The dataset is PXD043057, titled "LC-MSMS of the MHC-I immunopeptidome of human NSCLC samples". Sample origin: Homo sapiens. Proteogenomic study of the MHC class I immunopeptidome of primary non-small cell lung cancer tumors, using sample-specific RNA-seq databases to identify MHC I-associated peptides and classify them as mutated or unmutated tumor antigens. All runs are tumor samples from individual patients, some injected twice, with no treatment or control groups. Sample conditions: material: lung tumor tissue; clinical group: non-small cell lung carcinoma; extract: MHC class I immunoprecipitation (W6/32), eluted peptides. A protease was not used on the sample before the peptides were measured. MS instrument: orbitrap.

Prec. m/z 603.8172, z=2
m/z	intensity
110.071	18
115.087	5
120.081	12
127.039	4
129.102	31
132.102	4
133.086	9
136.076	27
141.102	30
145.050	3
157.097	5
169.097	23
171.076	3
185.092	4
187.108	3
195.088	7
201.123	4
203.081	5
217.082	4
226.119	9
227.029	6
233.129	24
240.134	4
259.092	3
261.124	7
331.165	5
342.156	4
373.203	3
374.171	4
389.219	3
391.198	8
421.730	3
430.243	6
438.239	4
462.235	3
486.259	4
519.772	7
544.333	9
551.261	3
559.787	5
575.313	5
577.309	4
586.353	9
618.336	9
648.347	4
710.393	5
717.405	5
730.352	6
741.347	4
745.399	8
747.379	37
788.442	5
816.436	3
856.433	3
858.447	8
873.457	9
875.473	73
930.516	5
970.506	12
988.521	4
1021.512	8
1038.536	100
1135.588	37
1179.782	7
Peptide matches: {"APYKERAPQF": "99%"}
Modifications: none
Calculated monoisotopic mass: 1205.6193 Da
Mass error: +0.4 ppm
Bonds covered: 7 of 9
Protein: Regulation of nuclear pre-mRNA domain-containing protein 2 (RPRD2, Q5VT52)
Residues: 1165-1174
Organism: Homo sapiens
Precursor neutral mass: 1205.620 Da
Peak identities:
1038.536 → y8
875.473 → y7
1135.588 → y9
747.379 → y6
141.102 → a2
136.076 → imm Y
233.129 → internal-PY-CO
169.097 → b2
120.081 → imm F
226.119 → internal-PQ
618.336 → y5
1021.512 → y8-NH3
745.399 → b6
858.447 → y7-NH3
391.198 → y3
261.124 → internal-PY
519.772 → y8++
730.352 → y6-NH3
559.787 → y9-NH3++
788.442 → a7
717.405 → a6
577.309 → internal-YKER
438.239 → y7++
374.171 → y3-NH3
816.436 → b7
462.235 → y4
373.203 → b6++
389.219 → internal-PYK